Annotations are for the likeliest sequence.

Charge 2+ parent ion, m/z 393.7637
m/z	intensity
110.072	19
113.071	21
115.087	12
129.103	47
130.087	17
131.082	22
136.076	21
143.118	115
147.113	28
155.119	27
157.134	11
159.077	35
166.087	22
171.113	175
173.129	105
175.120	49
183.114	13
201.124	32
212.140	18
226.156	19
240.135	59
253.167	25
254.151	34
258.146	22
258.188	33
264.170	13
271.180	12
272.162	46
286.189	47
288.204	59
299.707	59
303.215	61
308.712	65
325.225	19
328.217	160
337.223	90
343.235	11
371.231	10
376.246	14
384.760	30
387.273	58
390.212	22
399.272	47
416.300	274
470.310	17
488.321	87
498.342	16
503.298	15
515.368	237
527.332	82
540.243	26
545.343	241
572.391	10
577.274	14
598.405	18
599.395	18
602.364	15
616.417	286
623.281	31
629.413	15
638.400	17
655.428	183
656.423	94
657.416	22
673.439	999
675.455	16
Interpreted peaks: 129.103 is y1-H2O, 130.087 is y1-NH3, 131.082 is internal GT-CO, 143.118 is a2, 147.113 is y1, 159.077 is internal GT, 171.113 is b2, 173.129 is internal TV-CO, 183.114 is internal TV-H2O, 201.124 is internal TV, 240.135 is internal GTV-H2O, 254.151 is b3-H2O, 258.146 is internal GTV, 258.188 is y4²⁺, 272.162 is b3, 286.189 is y2-NH3, 299.707 is y5-H2O²⁺, 303.215 is y2, 308.712 is y5²⁺, 328.217 is y6-H2O²⁺, 337.223 is y6²⁺, 343.235 is a4, 371.231 is b4, 384.760 is parent-H2O²⁺, 399.272 is y3-NH3, 416.300 is y3, 470.310 is internal TVIR, 498.342 is y4-NH3, 515.368 is y4, 598.405 is y5-H2O, 599.395 is y5-NH3, 616.417 is y5, 655.428 is y6-H2O, 673.439 is y6
Putative peptide: LGTVIRK
Confidence: 0.50
Also possible: LGTVLRK (0.50)

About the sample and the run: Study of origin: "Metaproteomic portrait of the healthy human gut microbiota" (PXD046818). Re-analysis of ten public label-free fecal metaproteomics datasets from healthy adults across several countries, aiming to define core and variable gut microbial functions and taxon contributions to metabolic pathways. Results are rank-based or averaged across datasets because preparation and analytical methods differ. Conditions of this sample: organism: human gut metagenome; material: feces; clinical group: healthy. The proteins underwent trypsin digestion. Run on orbitrap, fragmented with HCD.